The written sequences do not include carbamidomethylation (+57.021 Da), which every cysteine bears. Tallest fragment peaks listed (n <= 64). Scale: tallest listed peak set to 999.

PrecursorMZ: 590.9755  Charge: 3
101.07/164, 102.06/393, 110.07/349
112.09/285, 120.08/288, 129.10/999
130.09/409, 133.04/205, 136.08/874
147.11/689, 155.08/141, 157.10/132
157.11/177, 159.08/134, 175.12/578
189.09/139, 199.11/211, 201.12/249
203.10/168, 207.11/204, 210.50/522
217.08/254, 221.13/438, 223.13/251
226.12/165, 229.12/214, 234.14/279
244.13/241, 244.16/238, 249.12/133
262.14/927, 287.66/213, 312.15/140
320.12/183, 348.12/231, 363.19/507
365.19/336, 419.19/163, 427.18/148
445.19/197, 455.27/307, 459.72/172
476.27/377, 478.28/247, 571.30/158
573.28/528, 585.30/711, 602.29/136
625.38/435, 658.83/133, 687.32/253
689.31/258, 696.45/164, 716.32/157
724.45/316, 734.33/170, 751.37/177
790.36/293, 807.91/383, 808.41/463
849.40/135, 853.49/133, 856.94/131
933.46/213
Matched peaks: 585.30 precursor-17^3, 175.12 y1, 808.41 y14^2 isotope, 625.38 b6, 102.06 immonium E, 807.91 y14^2, 724.45 b7, 455.27 b4, 112.09 immonium R-17, 223.13 y3^2, 287.66 y4^2, 751.37 y13^2, 157.11 y1-18, 459.72 y7^2, 696.45 a7, 602.29 y10^2, 853.49 b8, 658.83 y11^2
Putative peptide: RLANIGVENTEENRR [high, 99%]
Modifications: none
Molecular formula: C71H123N27O26
Calculated monoisotopic mass: 1769.9133 Da
Mass error: -4.8 ppm
Matched intensity: 29%
Bond coverage: 10 of 14
Protein match: Fructose-bisphosphate aldolase (LOC116288771, A0A6P8H7K2)
Stretches of unproven order: A3-N4, N9-E11, N13-R14

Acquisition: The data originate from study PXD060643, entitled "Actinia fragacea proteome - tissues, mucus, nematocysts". Origin (species): Actinia fragacea. Conditions of this sample: extract: SDT buffer protein extract, trypsin digest. Digestion of the proteins employed trypsin. Instrument and fragmentation method: Q Exactive HF, HCD.